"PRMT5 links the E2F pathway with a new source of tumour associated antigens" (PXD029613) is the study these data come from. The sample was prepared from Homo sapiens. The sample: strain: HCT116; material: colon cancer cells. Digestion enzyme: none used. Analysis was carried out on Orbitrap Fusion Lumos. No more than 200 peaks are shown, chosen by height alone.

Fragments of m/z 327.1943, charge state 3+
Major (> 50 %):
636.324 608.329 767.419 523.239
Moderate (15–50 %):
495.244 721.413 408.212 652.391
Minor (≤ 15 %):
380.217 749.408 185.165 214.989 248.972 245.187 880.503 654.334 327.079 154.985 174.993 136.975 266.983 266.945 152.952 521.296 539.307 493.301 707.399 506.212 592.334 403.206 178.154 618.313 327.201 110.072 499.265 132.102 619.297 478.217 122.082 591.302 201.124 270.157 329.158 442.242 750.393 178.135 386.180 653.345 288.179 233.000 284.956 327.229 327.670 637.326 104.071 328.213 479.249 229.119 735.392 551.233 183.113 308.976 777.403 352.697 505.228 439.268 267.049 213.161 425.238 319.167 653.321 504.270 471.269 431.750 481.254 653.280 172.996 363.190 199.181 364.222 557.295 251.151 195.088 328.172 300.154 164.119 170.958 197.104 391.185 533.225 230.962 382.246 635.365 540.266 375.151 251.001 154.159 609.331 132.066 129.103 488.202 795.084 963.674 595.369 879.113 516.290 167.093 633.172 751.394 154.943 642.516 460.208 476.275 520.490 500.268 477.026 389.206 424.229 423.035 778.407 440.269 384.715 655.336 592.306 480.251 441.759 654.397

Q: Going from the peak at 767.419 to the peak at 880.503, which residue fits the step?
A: Observed 113.084, residue mass 113.084, matched to leucine or isoleucine (L/I).

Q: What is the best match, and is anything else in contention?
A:
#1 VLDGRGHLL (prob. 99%)

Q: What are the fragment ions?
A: y1 (132.102), y2 (245.187), y3 (382.246), y4 (439.268), y5 (595.369), y6 (652.391), y7 (767.419), y8 (880.503), b2 (213.161), b7 (735.392), y6-17 (635.365), y7-18 (749.408), y7-17 (750.393), y8-18(2+) (431.750), a2 (185.165), a7 (707.399), int(DGR) (329.158), int(DGRG) (386.180), int(GRGH) (408.212), int(LDGR) (442.242), imm. H (110.072), y4 iso1 (440.269), y7-17 iso1 (751.394)